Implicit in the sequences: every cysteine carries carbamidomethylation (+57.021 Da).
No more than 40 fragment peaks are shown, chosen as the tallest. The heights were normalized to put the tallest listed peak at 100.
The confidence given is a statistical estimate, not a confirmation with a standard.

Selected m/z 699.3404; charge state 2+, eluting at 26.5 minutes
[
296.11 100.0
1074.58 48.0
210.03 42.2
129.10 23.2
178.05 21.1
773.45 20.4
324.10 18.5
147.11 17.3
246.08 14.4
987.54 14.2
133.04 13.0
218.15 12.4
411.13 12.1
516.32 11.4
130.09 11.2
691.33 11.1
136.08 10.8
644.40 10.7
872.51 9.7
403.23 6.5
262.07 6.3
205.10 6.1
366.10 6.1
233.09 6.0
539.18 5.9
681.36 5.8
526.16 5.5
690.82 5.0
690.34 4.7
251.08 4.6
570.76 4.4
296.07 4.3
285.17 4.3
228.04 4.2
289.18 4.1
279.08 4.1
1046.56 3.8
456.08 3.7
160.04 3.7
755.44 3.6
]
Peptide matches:
  CYSDVEKLNAAK 0.99
Molecular formula: C59H96N16O21S; Calculated monoisotopic mass: 1396.6657 Da; Share of listed intensity explained: 69%; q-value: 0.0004; Protein match: Hemopexin (HPX, P02790); Location: 435-446; Taxon: Homo sapiens; Measured neutral mass: 1396.666 Da
Identified fragments:
  147.11 y1 +K
  218.15 y2 +A
  289.18 y3 +A
  403.23 y4 +N
  516.32 y5 +L
  644.40 y6 +K
  773.45 y7 +E
  872.51 y8 +V
  987.54 y9 +D
  1074.58 y10 +S
  324.10 b2 +CY
  411.13 b3 +S
  526.16 b4 +D
  129.10 y1-H2O
  130.09 y1-NH3
  755.44 y7-H2O
  133.04 a1
  296.11 a2
  690.34 prec-H2O²⁺
  690.82 prec-NH3²⁺
  136.08 imm Y

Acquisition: organism=Homo sapiens. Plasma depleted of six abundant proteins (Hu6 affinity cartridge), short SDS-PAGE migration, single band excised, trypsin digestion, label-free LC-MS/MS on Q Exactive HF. Conditions of this sample: material: depleted plasma; time: baseline; treatment: none (pre-treatment); clinical group: axial spondyloarthritis, responder. Proteins were proteolysed with trypsin. Instrument: Q Exactive HF.